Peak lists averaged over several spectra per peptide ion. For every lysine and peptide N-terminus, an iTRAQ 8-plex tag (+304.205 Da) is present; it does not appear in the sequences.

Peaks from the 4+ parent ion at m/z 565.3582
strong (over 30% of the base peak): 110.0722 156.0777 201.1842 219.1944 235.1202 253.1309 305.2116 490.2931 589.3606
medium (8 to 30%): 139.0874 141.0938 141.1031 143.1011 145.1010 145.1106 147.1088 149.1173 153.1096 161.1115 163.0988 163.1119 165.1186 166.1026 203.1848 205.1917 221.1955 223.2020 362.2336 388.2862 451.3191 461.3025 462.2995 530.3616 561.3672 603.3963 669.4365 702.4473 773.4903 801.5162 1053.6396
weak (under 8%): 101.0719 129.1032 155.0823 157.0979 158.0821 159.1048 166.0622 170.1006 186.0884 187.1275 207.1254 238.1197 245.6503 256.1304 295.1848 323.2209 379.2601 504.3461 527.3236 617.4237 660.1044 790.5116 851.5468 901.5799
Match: GQVLAKPGTIKPH [99%]
Calculated mass: 2257.4038 Da | Intensity explained: 57% | Bonds covered: 8 of 12
Assignments:
- 156.0777: y1
- 253.1309: y2
- 235.1202: y2-H2O
- 110.0722: imm(H)
- 490.2931: b2
- 589.3606: b3
- 305.2116: tag ion
- 603.3963: b6(2+)
- 801.5162: PGTIK internal
- 362.2336: b1
- 773.4903: b5
- 669.4365: b11(3+)
- 702.4473: b4
- 530.3616: KP internal
- 462.2995: a2
- 1053.6396: y7
- 561.3672: a3
- 256.1304: PGT internal
- 101.0719: imm(Q)
- 238.1197: PGT-H2O internal
- 527.3236: y7(2+)
- 155.0823: PG internal
- 617.4237: LAK internal
- 504.3461: AK internal

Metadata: Organism(s): Escherichia coli. Spectra were acquired by HCD fragmentation.